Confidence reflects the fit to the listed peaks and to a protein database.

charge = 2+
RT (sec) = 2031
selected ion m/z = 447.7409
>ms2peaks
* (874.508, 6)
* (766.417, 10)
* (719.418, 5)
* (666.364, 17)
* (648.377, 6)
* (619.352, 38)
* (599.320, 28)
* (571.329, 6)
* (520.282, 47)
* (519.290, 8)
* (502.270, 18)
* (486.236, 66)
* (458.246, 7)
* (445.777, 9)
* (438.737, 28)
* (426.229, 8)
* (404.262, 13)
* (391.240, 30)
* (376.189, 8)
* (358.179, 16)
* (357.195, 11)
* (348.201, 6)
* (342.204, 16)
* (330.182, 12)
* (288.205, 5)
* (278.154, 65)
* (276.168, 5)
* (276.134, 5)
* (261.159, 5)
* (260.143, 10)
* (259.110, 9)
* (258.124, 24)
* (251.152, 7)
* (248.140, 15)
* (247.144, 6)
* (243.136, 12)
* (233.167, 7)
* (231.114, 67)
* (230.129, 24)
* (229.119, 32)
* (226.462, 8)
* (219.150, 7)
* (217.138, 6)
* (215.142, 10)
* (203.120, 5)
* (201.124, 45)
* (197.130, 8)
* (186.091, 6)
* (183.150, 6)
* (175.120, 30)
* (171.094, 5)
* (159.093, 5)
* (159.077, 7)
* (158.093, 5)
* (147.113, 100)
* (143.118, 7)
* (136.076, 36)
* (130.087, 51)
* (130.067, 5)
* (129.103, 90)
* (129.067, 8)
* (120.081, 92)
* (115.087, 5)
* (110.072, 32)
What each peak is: 147.11 -> y1 +K | 278.15 -> y2 +M | 391.24 -> y3 +I | 520.28 -> y4 +E | 619.35 -> y5 +V | 766.42 -> y6 +F | 276.13 -> b2 +QF | 129.10 -> y1-18 | 130.09 -> y1-17 | 260.14 -> y2-18 | 502.27 -> y4-18 | 258.12 -> b2-18 | 259.11 -> b2-17 | 357.20 -> b3-18 | 358.18 -> b3-17 | 486.24 -> b4-18 | 599.32 -> b5-18 | 248.14 -> a2 | 438.74 -> precursor-18^2 | 201.12 -> internal-VE-28 | 219.15 -> internal-FV-28 | 229.12 -> internal-VE | 243.14 -> internal-EI | 247.14 -> internal-FV | 342.20 -> internal-VEI | 376.19 -> internal-FVE | 120.08 -> Imm-F
Rank 1: QFVEIMK, near certain, 99%
Modifications: none
Theoretical neutral mass: 893.4681 Da
Error: -0.9 ppm
Explained intensity: 68%
Backbone bonds with an ion: 6 of 6
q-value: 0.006

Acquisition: The sample was digested using trypsin. For these spectra the fragmentation method was HCD.